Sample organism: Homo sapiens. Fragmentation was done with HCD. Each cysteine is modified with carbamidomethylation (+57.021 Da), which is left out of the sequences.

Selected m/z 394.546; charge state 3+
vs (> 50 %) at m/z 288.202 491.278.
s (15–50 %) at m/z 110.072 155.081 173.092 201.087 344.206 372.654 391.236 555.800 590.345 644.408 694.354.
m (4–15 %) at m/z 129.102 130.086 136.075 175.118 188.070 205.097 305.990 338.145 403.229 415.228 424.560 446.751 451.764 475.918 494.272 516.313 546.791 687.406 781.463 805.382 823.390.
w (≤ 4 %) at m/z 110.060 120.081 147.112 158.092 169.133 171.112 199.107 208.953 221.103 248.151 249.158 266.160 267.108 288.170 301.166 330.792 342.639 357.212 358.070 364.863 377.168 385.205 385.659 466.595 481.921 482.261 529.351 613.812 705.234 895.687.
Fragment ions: [(110.072, "immonium H"), (158.092, "y1-NH3+"), (173.092, "a2+"), (175.118, "y1+"), (201.087, "b2+"), (266.160, "int HK"), (267.108, "int EH"), (288.202, "y2+"), (338.145, "int AEH"), (357.212, "int KID"), (391.236, "y6++"), (403.229, "y3+"), (446.751, "y7-H2O++"), (491.278, "y8++"), (494.272, "int HKID"), (516.313, "y4+"), (546.791, "y9-H2O++"), (555.800, "y9++"), (644.408, "y5+"), (781.463, "y6+")]
First choice: AEAEHKIDLR
Probability correct: 99%
Monoisotopic mass: 1180.6200 Da
Species: Homo sapiens
Precursor neutral mass: 1180.616 Da